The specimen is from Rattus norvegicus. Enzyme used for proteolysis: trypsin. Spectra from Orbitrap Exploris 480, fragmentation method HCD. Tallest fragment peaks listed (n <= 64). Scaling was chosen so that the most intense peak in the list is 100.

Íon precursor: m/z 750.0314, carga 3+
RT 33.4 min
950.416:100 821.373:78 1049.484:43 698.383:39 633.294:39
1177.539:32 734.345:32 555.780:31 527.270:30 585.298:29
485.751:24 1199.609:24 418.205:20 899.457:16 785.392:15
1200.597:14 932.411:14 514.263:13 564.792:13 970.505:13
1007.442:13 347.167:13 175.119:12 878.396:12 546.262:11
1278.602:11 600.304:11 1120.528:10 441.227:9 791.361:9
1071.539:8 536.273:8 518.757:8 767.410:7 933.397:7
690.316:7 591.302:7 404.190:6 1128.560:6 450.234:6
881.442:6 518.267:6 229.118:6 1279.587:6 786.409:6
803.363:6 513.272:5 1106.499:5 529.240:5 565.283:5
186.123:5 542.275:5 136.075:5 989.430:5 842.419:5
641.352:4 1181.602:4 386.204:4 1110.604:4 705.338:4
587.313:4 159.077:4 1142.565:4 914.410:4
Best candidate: (+57.02)-KAEGAALSNATGAVESTSQAGDR (about even, 60%); else K(+57.02)AEGAALSNATGAVESTSQAGDR (less likely, 25%)
Species: Rattus norvegicus
Observed mass: 2247.072 Da
Annotation, taking the likeliest candidate:
175.119 → y1
347.167 → y3
418.205 → y4
546.262 → y5
633.294 → y6
734.345 → y7
821.373 → y8
950.416 → y9
1049.484 → y10
1120.528 → y11
1177.539 → y12
1278.602 → y13
186.123 → b1
386.204 → b3
514.263 → b5
585.298 → b6
698.383 → b7
899.457 → b9
450.234 → b9++
970.505 → b10
485.751 → b10++
1071.539 → b11
536.273 → b11++
1128.560 → b12
564.792 → b12++
1199.609 → b13
600.304 → b13++
529.240 → y5-NH3
803.363 → y8-H2O
932.411 → y9-H2O
933.397 → y9-NH3
767.410 → b8-H2O
881.442 → b9-H2O
441.227 → b9-H2O++
527.270 → b11-H2O++
555.780 → b12-H2O++
1181.602 → b13-H2O
591.302 → b13-H2O++
159.077 → internal TG
229.118 → internal VE